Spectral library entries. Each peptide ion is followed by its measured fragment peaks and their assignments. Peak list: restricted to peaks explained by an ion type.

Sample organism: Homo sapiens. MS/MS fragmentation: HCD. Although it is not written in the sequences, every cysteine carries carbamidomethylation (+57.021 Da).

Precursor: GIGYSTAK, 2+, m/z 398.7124
- [129.102, 3] = y1-H2O
- [136.076, 4] = immonium Y
- [143.118, 79] = a2
- [147.112, 3] = y1
- [171.112, 12] = b2
- [193.097, 4] = internal GY-CO
- [218.149, 7] = y2
- [221.091, 3] = internal GY
- [228.134, 2] = b3
- [319.198, 5] = y3
- [389.707, 4] = prec-H2O++
- [406.228, 10] = y4
- [569.291, 6] = y5
- [608.302, 3] = y6-H2O
- [626.313, 100] = y6
Reliability: confident

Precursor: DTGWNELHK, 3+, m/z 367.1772
- [84.045, 31] = immonium E-H2O
- [84.081, 31] = immonium K-NH3
- [86.097, 59] = immonium L/I
- [88.040, 89] = a1
- [102.055, 24] = immonium E
- [110.071, 61] = immonium H
- [129.102, 20] = y1-H2O
- [130.086, 23] = y1-NH3
- [147.113, 34] = y1
- [159.078, 8] = internal TG
- [159.091, 64] = immonium W
- [189.087, 100] = a2
- [199.071, 20] = b2-H2O
- [216.113, 78] = internal GW-CO
- [217.082, 31] = b2
- [244.110, 49] = internal GW
- [251.149, 19] = internal LH
- [266.161, 25] = y2-H2O
- [284.171, 47] = y2
- [397.255, 25] = y3
- [405.202, 26] = y6-NH3++
- [413.713, 27] = y6++
- [442.223, 54] = y7++
- [494.236, 10] = internal NELH
- [526.297, 10] = y4
- [623.314, 26] = y5-NH3
- [640.340, 91] = y5
Reliability: confident